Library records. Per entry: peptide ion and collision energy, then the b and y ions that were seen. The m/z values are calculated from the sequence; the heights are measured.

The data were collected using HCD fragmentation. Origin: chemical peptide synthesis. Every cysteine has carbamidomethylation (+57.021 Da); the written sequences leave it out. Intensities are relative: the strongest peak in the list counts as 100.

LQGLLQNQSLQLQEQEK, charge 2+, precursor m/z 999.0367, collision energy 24
<276.155, 32> (y(2))
<299.171, 60> (b(3))
<404.214, 29> (y(3))
<412.255, 60> (b(4))
<525.340, 27> (b(5))
<533.257, 69> (y(4))
<653.398, 24> (b(6))
<661.315, 53> (y(5))
<774.399, 69> (y(6))
<878.465, 100> (y(15)²⁺)
<902.458, 34> (y(7))
<1015.542, 43> (y(8))
<1102.574, 72> (y(9))
<1230.632, 31> (y(10))
<1344.675, 79> (y(11))
<1472.734, 84> (y(12))
<1585.818, 40> (y(13))

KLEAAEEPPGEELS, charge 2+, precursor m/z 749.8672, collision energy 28
<106.050, 6> (y(1))
<219.134, 28> (y(2))
<242.186, 6> (b(2))
<348.177, 4> (y(3))
<371.229, 8> (b(3))
<434.724, 9> (b(8)²⁺)
<442.266, 7> (b(4))
<483.251, 3> (b(9)²⁺)
<511.761, 6> (b(10)²⁺)
<513.303, 13> (b(5))
<576.283, 25> (b(11)²⁺)
<631.293, 15> (y(6))
<640.804, 23> (b(12)²⁺)
<642.346, 22> (b(6))
<728.346, 92> (y(7))
<771.388, 100> (b(7))
<868.441, 18> (b(8))
<1022.515, 10> (b(10))
<1151.558, 29> (b(11))
<1280.600, 48> (b(12))

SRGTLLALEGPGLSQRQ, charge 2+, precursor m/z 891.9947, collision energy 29
<147.076, 6> (y(1))
<244.140, 17> (b(2))
<301.162, 4> (b(3))
<303.178, 5> (y(2))
<402.210, 4> (b(4))
<431.236, 4> (y(3))
<515.294, 7> (b(5))
<518.268, 7> (y(4))
<576.822, 2> (b(12)²⁺)
<628.378, 12> (b(6))
<631.352, 2> (y(5))
<688.374, 2> (y(6))
<699.415, 11> (b(7))
<785.426, 14> (y(7))
<812.499, 16> (b(8))
<818.960, 65> (b(16)²⁺)
<842.448, 100> (y(8))
<848.479, 4> (y(16)²⁺)
<941.541, 86> (b(9))
<971.490, 21> (y(9))
<998.563, 13> (b(10))
<1084.575, 16> (y(10))
<1152.637, 6> (b(12))
<1155.612, 24> (y(11))
<1265.721, 9> (b(13))
<1268.696, 12> (y(12))
<1352.753, 7> (b(14))
<1381.780, 5> (y(13))
<1480.812, 4> (b(15))
<1482.828, 3> (y(14))
<1539.849, 19> (y(15))

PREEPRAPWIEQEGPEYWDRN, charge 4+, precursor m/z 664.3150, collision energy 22
<133.061, 11> (y(1))
<254.161, 1> (b(2))
<289.162, 15> (y(2))
<295.638, 8> (y(4)²⁺)
<373.861, 1> (b(9)³⁺)
<377.169, 19> (y(5)²⁺)
<383.204, 3> (b(3))
<404.189, 46> (y(3))
<411.556, 2> (b(10)³⁺)
<418.722, 2> (b(7)²⁺)
<454.570, 7> (b(11)³⁺)
<490.217, 90> (y(7)²⁺)
<497.256, 4> (b(12)³⁺)
<512.246, 11> (b(4))
<518.728, 39> (y(8)²⁺)
<540.271, 5> (b(13)³⁺)
<559.278, 3> (b(14)³⁺)
<560.288, 35> (b(9)²⁺)
<583.249, 4> (y(9)²⁺)
<590.268, 100> (y(4))
<616.830, 61> (b(10)²⁺)
<634.643, 3> (b(16)³⁺)
<681.352, 64> (b(11)²⁺)
<745.381, 39> (b(12)²⁺)
<753.331, 67> (y(5))
<809.902, 39> (b(13)²⁺)
<838.413, 65> (b(14)²⁺)
<882.374, 20> (y(6))
<951.461, 16> (b(16)²⁺)
<979.427, 31> (y(7))
<1032.992, 3> (b(17)²⁺)
<1036.448, 19> (y(8))
<1165.491, 5> (y(9))

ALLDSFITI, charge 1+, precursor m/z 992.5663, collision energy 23
<185.128, 2> (b(2))
<233.150, 3> (y(2))
<298.213, 2> (b(3))
<346.234, 2> (y(3))
<413.239, 9> (b(4))
<493.302, 5> (y(4))
<500.271, 8> (b(5))
<580.334, 3> (y(5))
<647.340, 100> (b(6))
<695.361, 3> (y(6))
<760.424, 85> (b(7))
<808.445, 6> (y(7))
<861.472, 40> (b(8))

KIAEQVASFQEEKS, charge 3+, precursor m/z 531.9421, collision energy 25
<106.050, 12> (y(1))
<234.145, 10> (y(2))
<242.186, 4> (b(2))
<285.666, 22> (b(5)²⁺)
<310.648, 4> (y(5)²⁺)
<335.200, 33> (b(6)²⁺)
<363.187, 8> (y(3))
<370.719, 28> (b(7)²⁺)
<384.182, 17> (y(6)²⁺)
<414.235, 12> (b(8)²⁺)
<427.698, 11> (y(7)²⁺)
<442.266, 6> (b(4))
<463.217, 12> (y(8)²⁺)
<492.230, 24> (y(4))
<570.325, 85> (b(5))
<616.320, 5> (b(11)²⁺)
<620.289, 32> (y(5))
<669.393, 77> (b(6))
<740.430, 25> (b(7))
<767.357, 33> (y(6))
<827.462, 21> (b(8))
<854.389, 100> (y(7))
<925.426, 41> (y(8))
<974.531, 5> (b(9))

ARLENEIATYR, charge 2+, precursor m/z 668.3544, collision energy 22
<175.119, 100> (y(1))
<228.146, 33> (b(2))
<470.272, 93> (b(4))
<623.351, 97> (y(5))
<713.358, 89> (b(6))
<866.437, 81> (y(7))
<897.479, 48> (b(8))
<1108.563, 83> (y(9))
<1161.590, 52> (b(10))

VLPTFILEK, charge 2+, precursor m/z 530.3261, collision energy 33
<147.113, 10> (y(1))
<213.160, 22> (b(2))
<276.155, 8> (y(2))
<389.239, 19> (y(3))
<424.250, 87> (y(7)²⁺)
<480.792, 2> (y(8)²⁺)
<502.324, 11> (y(4))
<649.392, 37> (y(5))
<750.440, 47> (y(6))
<847.492, 100> (y(7))
<960.576, 2> (y(8))

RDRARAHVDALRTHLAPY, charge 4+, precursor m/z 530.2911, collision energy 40
<182.081, 13> (y(1))
<272.135, 11> (b(2))
<279.134, 100> (y(2))
<328.191, 2> (b(5)²⁺)
<350.171, 3> (y(3))
<359.860, 2> (b(9)³⁺)
<432.239, 2> (b(7)²⁺)
<473.268, 4> (b(12)³⁺)
<481.773, 2> (b(8)²⁺)
<506.950, 2> (b(13)³⁺)
<539.287, 8> (b(9)²⁺)
<540.630, 1> (y(14)³⁺)
<552.636, 27> (b(14)³⁺)
<564.309, 2> (y(15)³⁺)
<590.331, 15> (b(15)³⁺)
<614.010, 11> (b(16)³⁺)
<631.347, 2> (b(11)²⁺)